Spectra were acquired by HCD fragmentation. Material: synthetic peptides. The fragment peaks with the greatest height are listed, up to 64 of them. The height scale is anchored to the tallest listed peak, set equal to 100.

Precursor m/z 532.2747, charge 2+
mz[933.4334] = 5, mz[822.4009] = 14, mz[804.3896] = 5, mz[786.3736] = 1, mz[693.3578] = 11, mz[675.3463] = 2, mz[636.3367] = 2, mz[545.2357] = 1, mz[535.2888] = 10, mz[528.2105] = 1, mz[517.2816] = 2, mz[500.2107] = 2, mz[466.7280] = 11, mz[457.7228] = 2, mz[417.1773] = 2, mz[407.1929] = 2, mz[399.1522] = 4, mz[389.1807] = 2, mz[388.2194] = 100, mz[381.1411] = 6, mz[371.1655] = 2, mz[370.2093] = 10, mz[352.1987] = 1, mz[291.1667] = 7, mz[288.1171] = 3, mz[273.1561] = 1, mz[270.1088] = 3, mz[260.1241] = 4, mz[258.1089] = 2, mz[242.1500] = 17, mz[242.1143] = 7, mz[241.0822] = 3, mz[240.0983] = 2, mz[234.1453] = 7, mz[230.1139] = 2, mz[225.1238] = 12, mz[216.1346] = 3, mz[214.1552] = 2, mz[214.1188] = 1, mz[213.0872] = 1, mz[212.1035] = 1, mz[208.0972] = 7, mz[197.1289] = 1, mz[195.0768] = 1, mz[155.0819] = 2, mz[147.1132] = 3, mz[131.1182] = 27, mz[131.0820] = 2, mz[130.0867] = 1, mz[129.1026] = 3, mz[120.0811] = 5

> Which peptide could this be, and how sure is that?
LQEGTFPGSK
Confidence in the match: 99%

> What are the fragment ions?
120.0811 is immonium F, 129.1026 is y1-H2O, 130.0867 is y1-NH3, 147.1132 is y1, 155.0819 is int PG, 214.1552 is a2, 216.1346 is y2-H2O, 225.1238 is b2-NH3, 230.1139 is int QE-CO, 234.1453 is y2, 240.0983 is int QE-H2O, 242.1143 is int PGS, 242.1500 is b2, 258.1089 is int QE, 270.1088 is int EGT-H2O, 273.1561 is y3-H2O, 288.1171 is int EGT, 291.1667 is y3, 370.2093 is y4-H2O, 388.2194 is y4, 389.1807 is int FPGS, 466.7280 is y9-H2O++, 517.2816 is y5-H2O, 535.2888 is y5, 636.3367 is y6, 675.3463 is y7-H2O, 693.3578 is y7, 804.3896 is y8-H2O, 822.4009 is y8, 933.4334 is y9-NH3

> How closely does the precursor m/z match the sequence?
Using the theoretical m/z of 532.2746, one obtains an error of +0.3 ppm.

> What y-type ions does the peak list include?
y1, y2, y3, y4, y5, y6, y7 and y8.

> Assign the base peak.
The m/z 388.2194 peak is y4, meaning the last 4 residues (PGSK), charge 1+.

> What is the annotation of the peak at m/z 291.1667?
At m/z 291.1667: y3, corresponding to the last 3 residues (GSK), charge 1+.